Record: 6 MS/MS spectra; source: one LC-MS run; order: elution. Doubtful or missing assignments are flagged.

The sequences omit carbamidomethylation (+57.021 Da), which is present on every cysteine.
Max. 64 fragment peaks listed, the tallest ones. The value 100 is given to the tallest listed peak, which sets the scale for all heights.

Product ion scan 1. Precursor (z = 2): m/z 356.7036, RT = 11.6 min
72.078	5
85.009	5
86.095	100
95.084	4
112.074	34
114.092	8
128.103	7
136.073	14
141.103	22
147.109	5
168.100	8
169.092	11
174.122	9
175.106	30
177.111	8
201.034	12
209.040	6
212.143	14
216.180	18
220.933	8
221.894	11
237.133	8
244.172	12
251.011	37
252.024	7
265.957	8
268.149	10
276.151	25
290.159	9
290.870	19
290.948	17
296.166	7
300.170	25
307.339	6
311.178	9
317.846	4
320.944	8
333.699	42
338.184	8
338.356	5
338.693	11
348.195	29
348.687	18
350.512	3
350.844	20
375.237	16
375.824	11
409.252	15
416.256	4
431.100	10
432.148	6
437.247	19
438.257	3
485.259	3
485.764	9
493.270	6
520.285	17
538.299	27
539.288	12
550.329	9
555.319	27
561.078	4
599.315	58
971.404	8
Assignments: none made
What it could be: unassigned

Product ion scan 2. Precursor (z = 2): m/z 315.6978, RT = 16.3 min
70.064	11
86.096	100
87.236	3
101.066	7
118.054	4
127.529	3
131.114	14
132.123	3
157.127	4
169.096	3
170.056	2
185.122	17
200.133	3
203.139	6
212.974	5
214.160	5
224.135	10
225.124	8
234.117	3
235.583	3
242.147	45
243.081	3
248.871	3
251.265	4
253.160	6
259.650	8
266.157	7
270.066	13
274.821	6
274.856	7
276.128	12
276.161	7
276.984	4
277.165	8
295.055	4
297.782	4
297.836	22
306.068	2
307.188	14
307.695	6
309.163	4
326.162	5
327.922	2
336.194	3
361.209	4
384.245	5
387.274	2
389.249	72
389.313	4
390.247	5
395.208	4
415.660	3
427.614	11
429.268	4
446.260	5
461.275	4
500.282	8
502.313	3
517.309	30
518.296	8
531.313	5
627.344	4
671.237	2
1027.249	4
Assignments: none made
What it could be: unknown

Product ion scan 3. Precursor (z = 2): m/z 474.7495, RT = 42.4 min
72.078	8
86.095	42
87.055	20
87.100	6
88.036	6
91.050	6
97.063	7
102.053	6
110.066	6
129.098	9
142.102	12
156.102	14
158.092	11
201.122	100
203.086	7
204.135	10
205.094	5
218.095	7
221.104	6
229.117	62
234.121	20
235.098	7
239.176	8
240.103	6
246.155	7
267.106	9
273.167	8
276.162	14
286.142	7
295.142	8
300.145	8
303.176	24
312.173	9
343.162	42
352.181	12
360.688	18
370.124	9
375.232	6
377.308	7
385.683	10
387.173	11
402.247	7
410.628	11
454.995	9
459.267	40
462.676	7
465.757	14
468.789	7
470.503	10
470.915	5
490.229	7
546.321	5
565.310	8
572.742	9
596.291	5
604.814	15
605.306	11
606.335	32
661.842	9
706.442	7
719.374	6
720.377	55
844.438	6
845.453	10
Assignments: none made
What it could be: no reliable match

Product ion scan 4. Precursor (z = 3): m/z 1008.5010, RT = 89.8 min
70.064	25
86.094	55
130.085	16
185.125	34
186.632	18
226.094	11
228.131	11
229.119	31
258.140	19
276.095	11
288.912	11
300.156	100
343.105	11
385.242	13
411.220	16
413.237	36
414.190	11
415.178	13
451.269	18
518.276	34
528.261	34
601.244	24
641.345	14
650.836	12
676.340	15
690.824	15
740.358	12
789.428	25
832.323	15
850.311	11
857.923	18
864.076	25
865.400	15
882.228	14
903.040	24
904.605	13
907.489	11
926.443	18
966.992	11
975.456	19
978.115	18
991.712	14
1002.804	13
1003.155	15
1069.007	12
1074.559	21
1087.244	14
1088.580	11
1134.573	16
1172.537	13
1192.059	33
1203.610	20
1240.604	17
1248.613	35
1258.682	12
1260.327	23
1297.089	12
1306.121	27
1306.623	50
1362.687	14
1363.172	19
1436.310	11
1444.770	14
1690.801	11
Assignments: none made
What it could be: not identified

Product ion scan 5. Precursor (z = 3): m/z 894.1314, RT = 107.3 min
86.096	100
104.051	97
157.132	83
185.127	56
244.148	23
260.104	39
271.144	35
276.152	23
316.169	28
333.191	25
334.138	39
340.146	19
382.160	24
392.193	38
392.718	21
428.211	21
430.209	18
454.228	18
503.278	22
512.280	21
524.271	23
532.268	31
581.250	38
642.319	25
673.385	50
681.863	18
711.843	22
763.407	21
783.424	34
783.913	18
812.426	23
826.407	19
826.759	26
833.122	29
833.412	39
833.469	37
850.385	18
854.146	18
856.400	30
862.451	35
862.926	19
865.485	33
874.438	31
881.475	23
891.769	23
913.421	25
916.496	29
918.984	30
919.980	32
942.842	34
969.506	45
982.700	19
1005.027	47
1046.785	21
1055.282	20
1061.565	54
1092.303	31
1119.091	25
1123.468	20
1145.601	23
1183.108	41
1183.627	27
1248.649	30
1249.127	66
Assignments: none made
What it could be: no reliable match

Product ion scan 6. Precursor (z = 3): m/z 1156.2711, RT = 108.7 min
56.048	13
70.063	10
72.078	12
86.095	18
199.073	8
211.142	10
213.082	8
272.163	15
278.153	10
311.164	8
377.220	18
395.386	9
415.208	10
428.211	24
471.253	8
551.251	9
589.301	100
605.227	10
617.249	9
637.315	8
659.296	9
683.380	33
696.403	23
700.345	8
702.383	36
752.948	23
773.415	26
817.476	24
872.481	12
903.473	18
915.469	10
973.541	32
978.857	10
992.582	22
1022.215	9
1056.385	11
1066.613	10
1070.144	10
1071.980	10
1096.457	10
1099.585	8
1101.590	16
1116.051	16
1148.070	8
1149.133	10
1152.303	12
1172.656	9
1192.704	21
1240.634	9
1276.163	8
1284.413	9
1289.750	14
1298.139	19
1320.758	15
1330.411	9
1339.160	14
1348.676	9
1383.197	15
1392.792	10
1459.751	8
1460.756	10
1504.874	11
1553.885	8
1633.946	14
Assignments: none made
What it could be: unidentified

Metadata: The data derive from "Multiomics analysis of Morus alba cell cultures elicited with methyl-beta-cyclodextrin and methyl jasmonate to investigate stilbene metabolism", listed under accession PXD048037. The origin of the sample is Morus alba. Enzyme: trypsin. Instrument used: 6550 iFunnel Q-TOF LC/MS. Fragmentation used: CID.